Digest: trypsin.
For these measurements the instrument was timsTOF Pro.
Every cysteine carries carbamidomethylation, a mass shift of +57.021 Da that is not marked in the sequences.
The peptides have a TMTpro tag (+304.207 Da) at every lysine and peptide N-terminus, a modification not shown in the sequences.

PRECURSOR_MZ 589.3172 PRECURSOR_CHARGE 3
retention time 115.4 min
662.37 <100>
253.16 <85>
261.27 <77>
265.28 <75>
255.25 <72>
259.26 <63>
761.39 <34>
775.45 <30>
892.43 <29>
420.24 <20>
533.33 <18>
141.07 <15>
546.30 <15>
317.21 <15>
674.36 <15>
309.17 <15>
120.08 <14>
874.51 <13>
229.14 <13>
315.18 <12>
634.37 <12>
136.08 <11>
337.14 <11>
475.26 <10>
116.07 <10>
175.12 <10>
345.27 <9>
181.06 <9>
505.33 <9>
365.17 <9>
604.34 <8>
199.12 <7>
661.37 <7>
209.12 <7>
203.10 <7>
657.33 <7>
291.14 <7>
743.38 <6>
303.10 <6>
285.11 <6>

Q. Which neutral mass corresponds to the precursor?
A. In daltons, 1764.930, from (m/z − 1.00728) × 3.

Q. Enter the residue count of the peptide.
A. 13 residues.

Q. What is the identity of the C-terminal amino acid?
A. R, arginine.

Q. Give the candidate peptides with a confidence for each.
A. DIELVMSQANVSR
Est. probability: 99%
Other candidates: none in contention

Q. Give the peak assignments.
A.
mz,ion
175.12,y1
420.24,b1
475.26,y4
505.33,a2
533.33,b2
546.30,y5
634.37,a3
657.33,y6-NH3
662.37,b3
674.36,y6
743.38,y7-H2O
761.39,y7
775.45,b4
892.43,y8

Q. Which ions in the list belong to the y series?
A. y1, y4, y5, y6, y7 and y8.

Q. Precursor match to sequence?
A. Theoretical m/z = 589.3194, thus error = -3.8 ppm.

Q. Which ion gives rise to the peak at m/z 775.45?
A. The identity of the m/z 775.45 peak is b4: the first 4 residues (DIEL), charge 1+.